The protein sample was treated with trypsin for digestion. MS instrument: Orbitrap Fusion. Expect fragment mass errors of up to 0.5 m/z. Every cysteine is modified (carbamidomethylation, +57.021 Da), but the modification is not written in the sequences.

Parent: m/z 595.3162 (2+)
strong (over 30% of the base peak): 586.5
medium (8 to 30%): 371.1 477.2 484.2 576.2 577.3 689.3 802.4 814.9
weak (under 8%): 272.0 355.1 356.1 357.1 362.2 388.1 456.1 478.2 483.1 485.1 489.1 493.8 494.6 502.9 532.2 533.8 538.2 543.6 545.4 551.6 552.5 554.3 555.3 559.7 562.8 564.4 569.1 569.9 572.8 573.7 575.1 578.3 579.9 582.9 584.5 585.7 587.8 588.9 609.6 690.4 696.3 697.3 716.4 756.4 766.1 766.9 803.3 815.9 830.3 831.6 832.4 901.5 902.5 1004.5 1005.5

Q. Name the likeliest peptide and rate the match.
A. QCVIIVDQSK
Estimated confidence: confident, 99%

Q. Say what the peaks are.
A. 586.5 precursor-H2O++ | 576.2 y_5 | 484.2 b_4-NH3 | 689.3 y_6 | 477.2 y_4 | 371.1 b_3-NH3 | 802.4 y_7 | 690.4 y_6 isotope | 901.5 y_8 | 696.3 b_6-NH3 | 803.3 y_7 isotope | 485.1 b_4-NH3 isotope | 902.5 y_8 isotope | 478.2 y_4 isotope | 362.2 y_3 | 272.0 b_2-NH3 | 388.1 b_3 | 697.3 b_6-NH3 isotope